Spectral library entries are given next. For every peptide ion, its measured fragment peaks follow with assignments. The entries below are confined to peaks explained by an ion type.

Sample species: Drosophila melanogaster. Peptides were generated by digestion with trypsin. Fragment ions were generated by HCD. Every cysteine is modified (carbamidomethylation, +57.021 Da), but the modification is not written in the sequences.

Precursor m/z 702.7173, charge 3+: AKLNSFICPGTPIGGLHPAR
110.072 127 immonium H
120.082 265 immonium F
133.044 163 immonium C(cam)
155.082 103 internal PG
175.120 169 y1
200.140 180 b2
228.135 203 internal LN
256.130 159 internal PGT
343.210 300 y3
459.271 299 y9^2+
480.271 99 y4
650.377 92 y6
707.398 827 y7
774.455 142 b7
820.483 145 y8
917.537 999 y9
934.482 283 b8
1088.559 88 b10
1154.648 82 y12-18
1171.601 97 b11-18
1172.652 191 y12
1189.606 136 b11
Confidence: 99%

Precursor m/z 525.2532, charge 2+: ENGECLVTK
102.056 286 a1
129.103 745 y1-18
130.087 400 y1-17
147.114 776 y1
159.077 124 internal GE-28
187.072 125 internal GE
226.083 433 b2-18
230.151 138 y2-18
248.162 999 y2
274.123 164 internal CL
283.105 155 b3-18
347.230 546 y3
412.148 174 b4-18
460.315 323 y4
620.347 681 y5
749.387 124 y6
806.412 563 y7
Confidence: 99%

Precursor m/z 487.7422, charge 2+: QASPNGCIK
101.072 167 a1
129.103 426 y1-18
130.087 284 y1-17
147.114 460 y1
172.109 312 a2
182.094 350 b2-18
183.077 218 b2-17
200.104 362 b2
212.104 154 internal PN
260.198 171 y2
269.126 297 b3-18
270.109 174 b3-17
287.136 85 b3
344.678 284 y6^2+
429.156 135 internal PNGC
477.251 459 y4
478.737 404 precursor-18^2+
591.295 442 y5
671.322 92 y6-17
688.348 999 y6
697.274 158 b7-18
775.380 731 y7
846.417 110 y8
Confidence: 99%

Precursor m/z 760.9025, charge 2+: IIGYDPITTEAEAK
129.103 242 y1-18
136.076 213 immonium Y
147.113 101 y1
171.113 68 internal IG
193.098 77 internal GY-28
199.181 999 a2
215.140 129 internal IT
218.150 63 y2
221.094 87 internal GY
227.176 335 b2
251.104 62 internal YD-28
279.098 92 internal YD
284.198 223 b3
336.120 62 internal GYD
418.232 77 y4
449.205 94 internal IGYD
648.321 69 y6
749.370 204 y7
959.508 573 y9
1074.533 204 y10
1294.620 475 y12
Confidence: 99%